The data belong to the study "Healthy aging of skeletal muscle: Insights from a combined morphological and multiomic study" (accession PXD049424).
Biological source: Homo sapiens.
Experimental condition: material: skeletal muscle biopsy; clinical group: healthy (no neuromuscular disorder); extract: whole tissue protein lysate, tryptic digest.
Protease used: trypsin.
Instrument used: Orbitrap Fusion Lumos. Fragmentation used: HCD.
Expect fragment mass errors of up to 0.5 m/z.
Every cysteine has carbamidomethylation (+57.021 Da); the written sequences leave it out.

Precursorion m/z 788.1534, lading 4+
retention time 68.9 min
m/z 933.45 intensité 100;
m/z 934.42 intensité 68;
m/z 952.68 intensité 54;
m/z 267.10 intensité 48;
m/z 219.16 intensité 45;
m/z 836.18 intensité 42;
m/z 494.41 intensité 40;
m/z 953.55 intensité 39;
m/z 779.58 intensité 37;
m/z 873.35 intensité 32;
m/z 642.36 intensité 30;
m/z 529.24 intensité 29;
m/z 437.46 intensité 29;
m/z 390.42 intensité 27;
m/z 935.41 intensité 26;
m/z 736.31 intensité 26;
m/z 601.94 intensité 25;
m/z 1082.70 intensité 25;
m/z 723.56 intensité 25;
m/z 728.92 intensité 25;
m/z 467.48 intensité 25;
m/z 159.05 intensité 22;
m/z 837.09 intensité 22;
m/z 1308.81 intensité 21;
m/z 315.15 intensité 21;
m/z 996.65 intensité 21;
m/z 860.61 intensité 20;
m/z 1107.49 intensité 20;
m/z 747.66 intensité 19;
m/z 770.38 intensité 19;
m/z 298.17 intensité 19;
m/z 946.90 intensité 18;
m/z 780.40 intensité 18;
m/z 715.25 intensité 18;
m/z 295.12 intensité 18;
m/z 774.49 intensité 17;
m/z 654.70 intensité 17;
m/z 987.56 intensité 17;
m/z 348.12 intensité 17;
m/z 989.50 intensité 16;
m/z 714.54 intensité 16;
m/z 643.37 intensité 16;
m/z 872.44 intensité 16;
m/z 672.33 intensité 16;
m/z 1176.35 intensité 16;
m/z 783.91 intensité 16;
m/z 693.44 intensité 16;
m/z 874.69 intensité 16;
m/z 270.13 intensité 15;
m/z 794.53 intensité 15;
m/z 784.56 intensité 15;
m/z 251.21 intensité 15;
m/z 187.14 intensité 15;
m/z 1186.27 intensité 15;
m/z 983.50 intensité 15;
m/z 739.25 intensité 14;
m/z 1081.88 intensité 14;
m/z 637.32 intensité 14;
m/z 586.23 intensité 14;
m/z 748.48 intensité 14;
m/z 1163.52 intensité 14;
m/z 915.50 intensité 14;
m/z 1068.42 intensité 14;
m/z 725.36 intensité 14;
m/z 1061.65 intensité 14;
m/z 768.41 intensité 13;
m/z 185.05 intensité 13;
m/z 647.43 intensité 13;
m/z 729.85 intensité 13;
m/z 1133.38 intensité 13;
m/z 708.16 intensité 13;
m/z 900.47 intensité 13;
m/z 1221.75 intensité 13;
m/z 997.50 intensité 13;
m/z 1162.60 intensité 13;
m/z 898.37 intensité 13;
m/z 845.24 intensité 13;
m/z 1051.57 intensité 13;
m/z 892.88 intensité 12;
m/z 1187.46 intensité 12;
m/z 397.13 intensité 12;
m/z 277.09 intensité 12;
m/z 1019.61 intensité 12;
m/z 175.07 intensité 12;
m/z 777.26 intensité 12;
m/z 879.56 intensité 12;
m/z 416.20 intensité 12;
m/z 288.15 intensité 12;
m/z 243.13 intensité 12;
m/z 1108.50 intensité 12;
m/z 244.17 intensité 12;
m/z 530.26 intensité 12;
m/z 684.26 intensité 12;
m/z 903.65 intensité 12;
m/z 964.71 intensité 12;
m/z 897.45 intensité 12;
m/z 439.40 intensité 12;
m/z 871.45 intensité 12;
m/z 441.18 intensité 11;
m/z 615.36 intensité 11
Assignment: YMFETQHLDQLGQLHSVDEVHLLQLR
Assignment confidence: secure
Could also be: none in contention
Calculated monoisotopic mass: 3148.5764 Da
Error: +2.6 ppm
Matched intensity: 22%
Bonds covered: 12 of 25
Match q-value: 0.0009
From protein: Xin actin-binding repeat-containing protein 2 (XIRP2, A4UGR9)
Position in protein: 519-544
Organism: Homo sapiens
Precursor neutral mass: 3148.584 Da
Residues the ladder does not order: Y1-M2, F3-T5, Q6-Q10, G12-H15, V17-V20
Peak identities:
y1 175.07
a2 267.10
y2 288.15
b2 295.12
y3 416.20
y4 529.24
y4+i 530.26
y5 642.36
y5+i 643.37
b10^2 647.43
b5 672.33
y6 779.58
y6+i 780.40
precursor-18^4 783.91
y7-18 or y22^3 860.61
y15^2 872.44
y24^3 952.68
b20^2 1186.27
y10 1221.75
y11 1308.81